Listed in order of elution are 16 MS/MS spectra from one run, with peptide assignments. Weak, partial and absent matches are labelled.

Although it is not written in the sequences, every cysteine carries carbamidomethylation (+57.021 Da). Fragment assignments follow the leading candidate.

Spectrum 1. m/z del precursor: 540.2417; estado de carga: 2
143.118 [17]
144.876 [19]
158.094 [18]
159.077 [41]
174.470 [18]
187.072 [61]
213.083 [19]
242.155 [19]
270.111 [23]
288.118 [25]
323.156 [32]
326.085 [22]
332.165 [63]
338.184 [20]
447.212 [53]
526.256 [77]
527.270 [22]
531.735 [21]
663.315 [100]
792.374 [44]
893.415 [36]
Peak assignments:
- y1-17, 158.094
- a2, 159.077
- b2, 187.072
- b3-18, 270.111
- b3, 288.118
- y5-18^2, 323.156
- y5^2, 332.165
- y2, 338.184
- y7^2, 447.212
- precursor-17^2, 531.735
- y5, 663.315
- y6, 792.374
- y7, 893.415
Peptide: GETEHTSYR [confident]
Modifications: none; Error: +0.8 ppm; Bond coverage: 4 of 8; Protein's organism: Homo sapiens; Residues whose order the peaks leave open: G1-E2, H5-S7, Y8-R9

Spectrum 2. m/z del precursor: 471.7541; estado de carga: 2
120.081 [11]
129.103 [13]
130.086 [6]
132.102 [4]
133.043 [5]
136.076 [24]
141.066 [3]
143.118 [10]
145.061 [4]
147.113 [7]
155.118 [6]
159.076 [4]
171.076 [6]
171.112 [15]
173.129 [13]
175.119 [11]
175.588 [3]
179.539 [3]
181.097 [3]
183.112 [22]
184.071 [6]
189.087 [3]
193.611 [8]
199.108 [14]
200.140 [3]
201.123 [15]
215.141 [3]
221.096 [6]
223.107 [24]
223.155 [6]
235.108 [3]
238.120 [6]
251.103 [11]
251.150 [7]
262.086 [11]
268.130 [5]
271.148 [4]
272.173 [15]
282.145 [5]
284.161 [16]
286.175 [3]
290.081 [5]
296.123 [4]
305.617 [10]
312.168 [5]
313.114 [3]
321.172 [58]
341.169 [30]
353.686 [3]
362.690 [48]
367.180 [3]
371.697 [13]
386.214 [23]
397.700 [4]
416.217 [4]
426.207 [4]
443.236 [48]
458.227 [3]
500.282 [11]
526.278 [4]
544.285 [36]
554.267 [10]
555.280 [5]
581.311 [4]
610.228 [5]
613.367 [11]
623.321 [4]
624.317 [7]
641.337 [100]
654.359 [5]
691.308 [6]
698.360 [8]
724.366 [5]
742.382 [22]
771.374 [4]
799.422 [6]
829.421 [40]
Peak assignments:
- TG-18 internal, 141.066
- TG internal, 159.076
- ST-18 internal, 171.076
- TP-28 internal, 171.112
- a2, 173.129
- y1, 175.119
- TP-18 internal, 181.097
- b2-18, 183.112
- ST internal, 189.087
- TP internal, 199.108
- b2, 201.123
- b3-18, 284.161
- y7-18^2, 312.168
- y7^2, 321.172
- y8-18^2, 362.690
- y8^2, 371.697
- y4, 386.214
- y5-17, 426.207
- y5, 443.236
- y6-18, 526.278
- y6, 544.285
- y7-18, 623.321
- y7-17, 624.317
- y7, 641.337
- y8-18, 724.366
- y8, 742.382
- y9, 829.421
Peptide: ISTPTGPGGR [confident]
Modifications: none; Error: +0.6 ppm; Bond coverage: 7 of 9; Protein's organism: Homo sapiens; Residues whose order the peaks leave open: P7-G9

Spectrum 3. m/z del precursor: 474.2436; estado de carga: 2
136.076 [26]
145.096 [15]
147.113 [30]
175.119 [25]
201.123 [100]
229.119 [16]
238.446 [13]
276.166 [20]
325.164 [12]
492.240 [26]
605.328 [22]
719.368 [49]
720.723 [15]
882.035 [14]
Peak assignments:
- y1, 175.119
- a2, 201.123
- b2, 229.119
- y2, 276.166
- y4, 492.240
- y5, 605.328
- y6, 719.368
Peptide: DINLSETR [confident]
Modifications: none; Error: +0.7 ppm; Bond coverage: 5 of 7; Protein's organism: Homo sapiens; Residues whose order the peaks leave open: D1-I2, S5-E6

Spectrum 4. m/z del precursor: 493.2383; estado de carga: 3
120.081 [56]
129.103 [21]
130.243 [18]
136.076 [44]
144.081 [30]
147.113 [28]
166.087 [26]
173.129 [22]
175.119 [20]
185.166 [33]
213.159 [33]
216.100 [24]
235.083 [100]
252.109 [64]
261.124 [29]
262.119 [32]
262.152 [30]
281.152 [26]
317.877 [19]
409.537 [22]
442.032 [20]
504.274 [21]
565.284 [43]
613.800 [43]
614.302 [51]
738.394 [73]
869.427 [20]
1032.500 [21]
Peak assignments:
- imm Y, 136.076
- y1, 175.119
- b2-17, 235.083
- b2, 252.109
- PY internal, 261.124
- y2, 262.152
- y10^3, 409.537
- y4, 504.274
- y9^2, 565.284
- y10^2, 613.800
- y10^2+i, 614.302
- y6, 738.394
- y7, 869.427
- y8, 1032.500
Peptide: NHPPYMPHLESR [confident]
Modifications: none; Error: -0.1 ppm; Bond coverage: 8 of 11; Protein's organism: Homo sapiens; Residues whose order the peaks leave open: N1-H2, P7-H8, L9-E10

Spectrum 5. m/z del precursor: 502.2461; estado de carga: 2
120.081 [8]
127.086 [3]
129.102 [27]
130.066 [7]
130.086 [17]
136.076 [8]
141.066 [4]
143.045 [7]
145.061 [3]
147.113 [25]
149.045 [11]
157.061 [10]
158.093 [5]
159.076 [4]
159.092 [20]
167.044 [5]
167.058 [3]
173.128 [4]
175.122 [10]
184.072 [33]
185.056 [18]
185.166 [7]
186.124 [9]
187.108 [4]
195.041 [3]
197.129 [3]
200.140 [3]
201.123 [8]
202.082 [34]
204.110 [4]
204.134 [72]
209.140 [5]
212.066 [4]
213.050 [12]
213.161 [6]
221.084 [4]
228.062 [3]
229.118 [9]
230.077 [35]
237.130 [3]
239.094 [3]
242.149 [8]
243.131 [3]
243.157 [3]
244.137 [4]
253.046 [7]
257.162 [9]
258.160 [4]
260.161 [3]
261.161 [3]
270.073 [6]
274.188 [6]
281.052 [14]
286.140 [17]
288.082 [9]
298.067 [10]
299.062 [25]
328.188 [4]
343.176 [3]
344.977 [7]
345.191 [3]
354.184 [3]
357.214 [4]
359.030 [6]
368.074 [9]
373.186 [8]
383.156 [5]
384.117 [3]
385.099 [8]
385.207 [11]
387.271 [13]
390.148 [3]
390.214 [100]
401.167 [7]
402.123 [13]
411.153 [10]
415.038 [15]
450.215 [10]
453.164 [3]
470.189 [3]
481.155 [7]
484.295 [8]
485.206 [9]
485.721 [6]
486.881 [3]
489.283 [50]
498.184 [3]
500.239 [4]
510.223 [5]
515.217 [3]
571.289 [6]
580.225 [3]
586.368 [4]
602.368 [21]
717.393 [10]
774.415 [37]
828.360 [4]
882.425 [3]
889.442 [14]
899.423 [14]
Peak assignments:
- y1-18, 129.102
- y1-17, 130.086
- y1, 147.113
- imm W, 159.092
- IV-28 internal, 185.166
- y2-18, 186.124
- y2-17, 187.108
- DI-28 internal, 201.123
- a2, 202.082
- y2, 204.134
- b2-18, 212.066
- b2-17, 213.050
- IV internal, 213.161
- DI internal, 229.118
- b2, 230.077
- b3-17, 270.073
- GDI internal, 286.140
- DGD internal, 288.082
- DIV internal, 328.188
- VWG internal, 343.176
- y3-17, 373.186
- b4-18, 384.117
- b4-17, 385.099
- GDIV internal, 385.207
- y3, 390.214
- DGDI internal, 401.167
- b4, 402.123
- y4, 489.283
- b5-17, 498.184
- y5, 602.368
- y6, 717.393
- y7, 774.415
- y8, 889.442
Peptide: NDGDIVWGK [confident]
Modifications: none; Error: +0.6 ppm; Bond coverage: 8 of 8; Protein's organism: Homo sapiens; Residues whose order the peaks leave open: none

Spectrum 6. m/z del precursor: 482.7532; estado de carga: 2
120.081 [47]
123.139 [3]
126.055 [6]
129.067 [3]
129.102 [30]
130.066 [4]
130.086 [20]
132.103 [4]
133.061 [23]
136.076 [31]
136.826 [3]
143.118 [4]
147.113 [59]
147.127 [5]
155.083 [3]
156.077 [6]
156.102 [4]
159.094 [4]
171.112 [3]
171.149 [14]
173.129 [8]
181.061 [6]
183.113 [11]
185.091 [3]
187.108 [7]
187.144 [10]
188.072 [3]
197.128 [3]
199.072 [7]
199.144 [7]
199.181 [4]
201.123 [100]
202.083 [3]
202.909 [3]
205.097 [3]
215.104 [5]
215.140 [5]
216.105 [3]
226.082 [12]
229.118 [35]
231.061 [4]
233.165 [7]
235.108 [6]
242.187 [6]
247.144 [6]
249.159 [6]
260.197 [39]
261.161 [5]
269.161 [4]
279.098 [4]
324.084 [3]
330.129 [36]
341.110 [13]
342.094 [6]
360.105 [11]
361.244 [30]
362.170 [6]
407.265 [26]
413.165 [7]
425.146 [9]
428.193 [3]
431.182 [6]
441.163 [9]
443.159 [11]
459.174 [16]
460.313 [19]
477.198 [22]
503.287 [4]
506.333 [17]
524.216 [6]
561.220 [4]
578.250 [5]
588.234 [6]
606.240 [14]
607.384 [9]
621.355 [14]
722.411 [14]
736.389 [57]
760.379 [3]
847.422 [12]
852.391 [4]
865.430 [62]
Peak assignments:
- imm F, 120.081
- y1-18, 129.102
- y1-17, 130.086
- y1, 147.113
- DV-28 internal, 187.108
- a2, 201.123
- DV internal, 215.104
- b2, 229.118
- DD internal, 231.061
- FI-28 internal, 233.165
- y2-18, 242.187
- VF internal, 247.144
- y2, 260.197
- FI internal, 261.161
- DDV internal, 330.129
- EDD-18 internal, 342.094
- EDD internal, 360.105
- DVF internal, 362.170
- y3, 407.265
- b4-18, 441.163
- b4, 459.174
- DDVF internal, 477.198
- y4, 506.333
- y5, 621.355
- y6, 736.389
- y7-18, 847.422
- y7, 865.430
Peptide: VEDDVFIK [confident]
Modifications: none; Error: +0.6 ppm; Bond coverage: 7 of 7; Protein's organism: Homo sapiens; Residues whose order the peaks leave open: none

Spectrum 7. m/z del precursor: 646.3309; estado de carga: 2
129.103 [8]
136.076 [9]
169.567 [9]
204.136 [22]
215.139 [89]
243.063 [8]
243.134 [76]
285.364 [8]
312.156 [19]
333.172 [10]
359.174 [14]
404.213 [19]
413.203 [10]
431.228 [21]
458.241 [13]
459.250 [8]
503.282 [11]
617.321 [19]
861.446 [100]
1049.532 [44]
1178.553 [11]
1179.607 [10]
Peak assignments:
- y1-18, 129.103
- y2, 204.136
- a2, 215.139
- b2, 243.134
- b3-18, 312.156
- y3, 333.172
- PFN internal, 359.174
- y4, 404.213
- b4-18, 413.203
- y8^2, 431.228
- PFNV internal, 458.241
- y5, 503.282
- y6, 617.321
- y8, 861.446
- y10, 1049.532
- y11, 1178.553
Peptide: IESTPFNVAEGK [confident]
Modifications: none; Error: +1.3 ppm; Bond coverage: 8 of 11; Residues whose order the peaks leave open: S3-T4, P5-F6, G11-K12

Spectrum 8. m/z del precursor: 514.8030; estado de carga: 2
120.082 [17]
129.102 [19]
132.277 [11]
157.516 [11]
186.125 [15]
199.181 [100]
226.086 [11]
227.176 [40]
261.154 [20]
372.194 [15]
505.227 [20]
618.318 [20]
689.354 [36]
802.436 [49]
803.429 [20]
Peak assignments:
- y1-18, 129.102
- a2, 199.181
- b2, 227.176
- y2, 261.154
- y3-18, 372.194
- y4, 505.227
- y5, 618.318
- y6, 689.354
- y7, 802.436
Peptide: LIIALDENK [confident]
Modifications: none; Error: +0.1 ppm; Bond coverage: 5 of 8; Protein's organism: Homo sapiens; Residues whose order the peaks leave open: D6-E7, N8-K9

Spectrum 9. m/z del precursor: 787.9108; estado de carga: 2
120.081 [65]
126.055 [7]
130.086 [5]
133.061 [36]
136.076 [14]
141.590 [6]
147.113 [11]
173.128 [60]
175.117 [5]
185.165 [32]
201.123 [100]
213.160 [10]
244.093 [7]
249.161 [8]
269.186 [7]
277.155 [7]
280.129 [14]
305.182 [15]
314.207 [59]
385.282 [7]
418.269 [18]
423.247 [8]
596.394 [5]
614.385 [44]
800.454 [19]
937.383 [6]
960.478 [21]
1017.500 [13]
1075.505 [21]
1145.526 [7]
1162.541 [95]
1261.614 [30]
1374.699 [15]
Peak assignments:
- y1-17, 130.086
- y1, 147.113
- a2, 173.128
- VL-28 internal, 185.165
- b2, 201.123
- VL internal, 213.160
- y3, 305.182
- b3, 314.207
- y4, 418.269
- y6, 614.385
- y8, 800.454
- y9, 960.478
- y10, 1075.505
- y11-17, 1145.526
- y11, 1162.541
- y12, 1261.614
- y13, 1374.699
Peptide: TVLVSDCGEPVLGTK [confident]
Modifications: only the fixed ones; Error: +3.1 ppm; Bond coverage: 10 of 14; Protein's organism: Homo sapiens; Residues whose order the peaks leave open: T1-V2, G8-E9, P10-V11, G13-T14

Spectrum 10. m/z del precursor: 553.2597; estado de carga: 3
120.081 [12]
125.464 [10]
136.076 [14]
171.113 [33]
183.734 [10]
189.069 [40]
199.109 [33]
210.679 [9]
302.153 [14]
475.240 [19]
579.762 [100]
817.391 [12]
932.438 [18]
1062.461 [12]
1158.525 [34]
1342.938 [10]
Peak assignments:
- imm Y, 136.076
- GL internal, 171.113
- b2, 189.069
- PT internal, 199.109
- b3, 302.153
- y3, 475.240
- y9^2, 579.762
- y6, 817.391
- y7, 932.438
- y9, 1158.525
Peptide: MGLPTPEDNLDHYR [fairly confident]
Modifications: none; Error: +0.4 ppm; Bond coverage: 6 of 13; Protein's organism: Homo sapiens; Residues whose order the peaks leave open: M1-G2, P4-T5, P6-E7, N9-D11, H12-R14

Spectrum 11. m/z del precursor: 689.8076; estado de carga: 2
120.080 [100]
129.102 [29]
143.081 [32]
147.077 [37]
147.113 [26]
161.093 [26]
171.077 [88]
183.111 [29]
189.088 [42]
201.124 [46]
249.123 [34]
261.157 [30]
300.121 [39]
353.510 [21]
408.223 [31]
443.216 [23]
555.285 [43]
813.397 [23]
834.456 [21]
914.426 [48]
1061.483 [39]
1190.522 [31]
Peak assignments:
- imm F, 120.080
- y1-18, 129.102
- y1, 147.113
- a2, 161.093
- b2-18, 171.077
- b2, 189.088
- FT internal, 249.123
- y2, 261.157
- b3-18, 300.121
- y3, 408.223
- y4, 555.285
- y7, 914.426
- y8, 1061.483
- y9, 1190.522
Peptide: STEFTEEFFNK [fairly confident]
Modifications: none; Error: -6.0 ppm; Bond coverage: 7 of 10; Protein's organism: Homo sapiens; Residues whose order the peaks leave open: S1-T2, T5-E7

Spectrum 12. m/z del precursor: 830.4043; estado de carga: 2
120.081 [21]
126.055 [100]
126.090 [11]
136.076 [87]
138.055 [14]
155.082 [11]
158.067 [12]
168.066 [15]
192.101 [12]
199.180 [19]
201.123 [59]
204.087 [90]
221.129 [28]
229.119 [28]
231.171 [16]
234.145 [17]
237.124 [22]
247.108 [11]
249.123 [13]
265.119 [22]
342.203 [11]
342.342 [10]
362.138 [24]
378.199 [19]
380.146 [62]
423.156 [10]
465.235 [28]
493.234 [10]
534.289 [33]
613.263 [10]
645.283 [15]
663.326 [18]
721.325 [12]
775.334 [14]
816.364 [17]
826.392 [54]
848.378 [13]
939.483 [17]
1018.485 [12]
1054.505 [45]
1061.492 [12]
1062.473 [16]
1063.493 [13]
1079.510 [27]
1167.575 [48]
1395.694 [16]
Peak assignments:
- imm Y, 136.076
- DI-28 internal, 201.123
- DI internal, 229.119
- y2, 234.145
- a2, 237.124
- b2-18, 247.108
- b2, 265.119
- DIL internal, 342.203
- b3-18, 362.138
- y4, 378.199
- b3, 380.146
- a4, 465.235
- b4, 493.234
- y6, 534.289
- y7, 663.326
- y8, 826.392
- y9, 939.483
- y10, 1054.505
- y11, 1167.575
- y13, 1395.694
Peptide: YTDILDIYEGVGSSK [fairly confident]
Modifications: none; Error: -6.0 ppm; Bond coverage: 10 of 14; Protein's organism: Homo sapiens; Residues whose order the peaks leave open: Y1-T2, G10-V11, G12-S13, S14-K15

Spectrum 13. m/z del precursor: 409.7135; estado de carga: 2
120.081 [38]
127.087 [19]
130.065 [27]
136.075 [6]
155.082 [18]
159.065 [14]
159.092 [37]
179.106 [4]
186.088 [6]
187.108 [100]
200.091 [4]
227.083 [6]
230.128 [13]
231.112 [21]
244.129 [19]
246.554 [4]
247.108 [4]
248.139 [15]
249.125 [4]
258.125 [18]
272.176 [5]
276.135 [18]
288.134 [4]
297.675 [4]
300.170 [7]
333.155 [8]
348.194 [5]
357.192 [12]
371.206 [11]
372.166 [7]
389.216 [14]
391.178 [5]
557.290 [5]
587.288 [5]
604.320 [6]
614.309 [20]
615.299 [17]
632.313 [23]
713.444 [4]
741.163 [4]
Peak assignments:
- imm F, 120.081
- GP-28 internal, 127.087
- GP internal, 155.082
- imm W, 159.092
- y2, 187.108
- y3, 244.129
- a2, 248.139
- b2-18, 258.125
- LW-28 internal, 272.176
- b2, 276.135
- LW internal, 300.170
- LWG internal, 357.192
- b3-18, 371.206
- b3, 389.216
- b4-18, 557.290
- a5, 604.320
- b5-18, 614.309
- b5-17, 615.299
- b5, 632.313
Peptide: QFLWGPA [fairly confident]
Modifications: none; Error: +0.2 ppm; Bond coverage: 4 of 6; Protein's organism: Homo sapiens; Residues whose order the peaks leave open: Q1-F2, P6-A7

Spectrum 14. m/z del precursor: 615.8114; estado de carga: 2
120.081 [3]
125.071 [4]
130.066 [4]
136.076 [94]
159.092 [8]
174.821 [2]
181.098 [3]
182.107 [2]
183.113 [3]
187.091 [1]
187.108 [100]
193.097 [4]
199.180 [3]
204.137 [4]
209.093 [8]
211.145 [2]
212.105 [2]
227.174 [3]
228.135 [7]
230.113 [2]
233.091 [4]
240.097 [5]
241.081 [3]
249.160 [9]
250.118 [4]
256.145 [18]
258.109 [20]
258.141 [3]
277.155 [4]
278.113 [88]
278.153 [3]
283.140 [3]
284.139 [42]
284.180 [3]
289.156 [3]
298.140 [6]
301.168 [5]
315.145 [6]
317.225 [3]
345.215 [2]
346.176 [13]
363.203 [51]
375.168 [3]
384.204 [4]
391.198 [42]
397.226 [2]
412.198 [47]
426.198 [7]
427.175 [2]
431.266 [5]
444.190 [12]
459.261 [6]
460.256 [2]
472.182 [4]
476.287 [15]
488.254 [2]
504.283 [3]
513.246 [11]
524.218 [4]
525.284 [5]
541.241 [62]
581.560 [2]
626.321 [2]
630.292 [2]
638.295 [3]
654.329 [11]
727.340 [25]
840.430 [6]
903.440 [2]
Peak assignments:
- imm Y, 136.076
- imm W, 159.092
- y2, 187.108
- IL-28 internal, 199.180
- LP internal, 211.145
- IL internal, 227.174
- QE-28 internal, 230.113
- QE-18 internal, 240.097
- YI-28 internal, 249.160
- a3, 250.118
- PW-28 internal, 256.145
- QE internal, 258.109
- YI internal, 277.155
- b3, 278.113
- PW internal, 284.139
- y3-18, 298.140
- WQ internal, 315.145
- a4, 363.203
- b4, 391.198
- LPW internal, 397.226
- PWQ internal, 412.198
- y4-18, 426.198
- WQE internal, 444.190
- a5, 476.287
- b5, 504.283
- LPWQ internal, 525.284
- PWQE internal, 541.241
- y5, 630.292
- PWQEP internal, 638.295
- y6, 727.340
- y7, 840.430
Peptide: GGYILPWQEPA [confident]
Modifications: none; Error: +0.1 ppm; Bond coverage: 5 of 10; Residues whose order the peaks leave open: G1-Y3, W7-E9, P10-A11

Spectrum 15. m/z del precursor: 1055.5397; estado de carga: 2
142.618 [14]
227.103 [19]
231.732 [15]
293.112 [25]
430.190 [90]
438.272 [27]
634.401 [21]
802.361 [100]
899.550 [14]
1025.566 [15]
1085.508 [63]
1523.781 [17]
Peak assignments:
- PE internal, 227.103
- b2, 293.112
- y4, 430.190
- PLNI internal, 438.272
- y8, 802.361
- b9, 1025.566
- y11, 1085.508
Peptide: YEVPVPLNIPSVPSSTPEGQ [tentative]

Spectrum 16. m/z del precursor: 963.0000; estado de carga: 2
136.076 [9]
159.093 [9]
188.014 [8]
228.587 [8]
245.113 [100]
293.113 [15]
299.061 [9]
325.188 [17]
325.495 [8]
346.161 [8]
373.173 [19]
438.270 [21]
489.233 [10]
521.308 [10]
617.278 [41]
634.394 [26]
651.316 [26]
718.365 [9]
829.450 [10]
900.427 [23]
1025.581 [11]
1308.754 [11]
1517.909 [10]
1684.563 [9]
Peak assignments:
- imm Y, 136.076
- y2, 245.113
- b2, 293.113
- PLN internal, 325.188
- y3, 346.161
- PSST internal, 373.173
- PLNI internal, 438.270
- b4, 489.233
- PVPLN internal, 521.308
- y6, 617.278
- PVPLNI internal, 634.394
- y9, 900.427
Peptide: YEVPVPLNIPSVPSSTPE [fairly confident]
Modifications: none; Error: +1.3 ppm; Bond coverage: 6 of 17; Protein's organism: Homo sapiens; Residues whose order the peaks leave open: Y1-E2, V3-P4, V5-I9, P10-V12, P13-S15, P17-E18

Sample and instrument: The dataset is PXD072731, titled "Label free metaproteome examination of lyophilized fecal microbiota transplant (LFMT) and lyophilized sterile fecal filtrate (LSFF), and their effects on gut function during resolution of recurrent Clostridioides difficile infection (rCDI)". Taxon: Homo sapiens. Metaproteomics of stool from recurrent Clostridioides difficile infection patients treated with lyophilized fecal microbiota transplant (LFMT) or lyophilized sterile fecal filtrate (LSFF), at baseline and 24 weeks after treatment. The investigational products themselves were also compared, split into soluble and insoluble fractions. The runs here appear to be the investigational product fractions. Enzyme used for proteolysis: trypsin. Spectra were recorded on Orbitrap Exploris 480 using HCD fragmentation.